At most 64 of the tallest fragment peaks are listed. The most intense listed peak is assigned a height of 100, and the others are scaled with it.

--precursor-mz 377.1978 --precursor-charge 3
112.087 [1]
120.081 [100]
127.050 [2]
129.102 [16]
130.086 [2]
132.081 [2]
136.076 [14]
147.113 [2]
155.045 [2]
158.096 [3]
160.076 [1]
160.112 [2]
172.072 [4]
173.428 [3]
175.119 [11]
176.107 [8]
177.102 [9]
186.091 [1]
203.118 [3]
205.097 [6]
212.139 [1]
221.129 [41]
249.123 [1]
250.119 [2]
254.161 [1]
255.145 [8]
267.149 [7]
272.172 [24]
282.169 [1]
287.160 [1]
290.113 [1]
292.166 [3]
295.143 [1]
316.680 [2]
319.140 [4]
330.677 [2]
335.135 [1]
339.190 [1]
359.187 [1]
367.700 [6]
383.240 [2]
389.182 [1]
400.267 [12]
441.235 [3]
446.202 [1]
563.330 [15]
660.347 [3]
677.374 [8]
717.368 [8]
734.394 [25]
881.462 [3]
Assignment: TFFGNYKPR, 0.99
Chemical formula: C54H76N14O13 | Bond coverage: 7 of 8 | Observed mass: 1128.572 Da | Cleavage: one end was not made by the enzyme
Explained peaks: 112.087: R-NH3 immonium | 120.081: F immonium | 136.076: Y immonium | 172.072: GN internal | 175.119: y1 | 177.102: FG-CO internal | 205.097: FG internal | 221.129: a2 | 249.123: b2 | 254.161: y2-H2O | 255.145: y2-NH3 | 267.149: FF-CO internal | 272.172: y2 | 282.169: y4 2+ | 292.166: YK internal | 295.143: FF internal | 319.140: FGN internal | 330.677: y5-NH3 2+ | 335.135: GNY internal | 339.190: y5 2+ | 359.187: y6-NH3 2+ | 367.700: y6 2+ | 383.240: y3-NH3 | 400.267: y3 | 441.235: y7 2+ | 563.330: y4 | 660.347: y5-NH3 | 677.374: y5 | 717.368: y6-NH3 | 734.394: y6 | 881.462: y7

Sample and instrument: The sample was digested using trypsin. Instrument: Orbitrap Fusion, HCD.